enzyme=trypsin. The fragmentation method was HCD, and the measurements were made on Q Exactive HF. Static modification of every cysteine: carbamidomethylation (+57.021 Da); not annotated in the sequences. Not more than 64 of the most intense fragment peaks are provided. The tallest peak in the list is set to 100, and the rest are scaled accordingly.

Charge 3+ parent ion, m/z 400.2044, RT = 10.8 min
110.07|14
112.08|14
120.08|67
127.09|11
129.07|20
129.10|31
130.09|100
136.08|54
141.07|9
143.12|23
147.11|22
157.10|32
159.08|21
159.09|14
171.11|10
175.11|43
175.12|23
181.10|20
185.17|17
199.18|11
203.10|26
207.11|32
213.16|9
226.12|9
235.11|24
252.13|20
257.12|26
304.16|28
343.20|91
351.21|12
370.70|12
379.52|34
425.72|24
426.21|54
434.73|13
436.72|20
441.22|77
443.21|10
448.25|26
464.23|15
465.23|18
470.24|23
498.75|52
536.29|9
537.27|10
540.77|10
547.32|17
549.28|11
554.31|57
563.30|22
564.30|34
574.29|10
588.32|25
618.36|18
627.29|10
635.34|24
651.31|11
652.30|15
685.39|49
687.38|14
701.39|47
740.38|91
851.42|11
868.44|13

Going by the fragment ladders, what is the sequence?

Precursor m/z = 400.2044, charge = 3+, neutral mass = 1197.591 Da.

y series read C-terminus first; origin at water plus a proton (19.018):
y1 175.12: +156.10 = R
y2 304.16: +129.04 = E
y3 441.22: +137.06 = H
y4 554.31: +113.09 = L/I
y5 740.38: +186.07 = W
y6 868.44: +128.06 = Q
From the final y ion to the full peptide (MH+): 330.16 = a gap, not read here

From these steps alone: [gap 330.16]QWLHER. I and L are not distinguished.

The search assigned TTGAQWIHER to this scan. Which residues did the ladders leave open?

330.16 Da is TTGA, whose residues add up to 330.154.
Total: 1197.589 Da calculated, 1197.591 Da from the precursor.

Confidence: confident
Annotation:
m/z 175.12: y1
m/z 304.16: y2
m/z 441.22: y3
m/z 554.31: y4
m/z 740.38: y5
m/z 370.70: y5^2+
m/z 868.44: y6
m/z 434.73: y6^2+
m/z 470.24: y7^2+
m/z 498.75: y8^2+
m/z 549.28: y9^2+
m/z 203.10: b2
m/z 536.29: y4-18
m/z 537.27: y4-17
m/z 851.42: y6-17
m/z 425.72: y6-18^2+
m/z 426.21: y6-17^2+
m/z 540.77: y9-17^2+
m/z 627.29: b6-18
m/z 175.11: a2
m/z 257.12: internal GAQ
m/z 110.07: imm(H)
m/z 159.09: imm(W)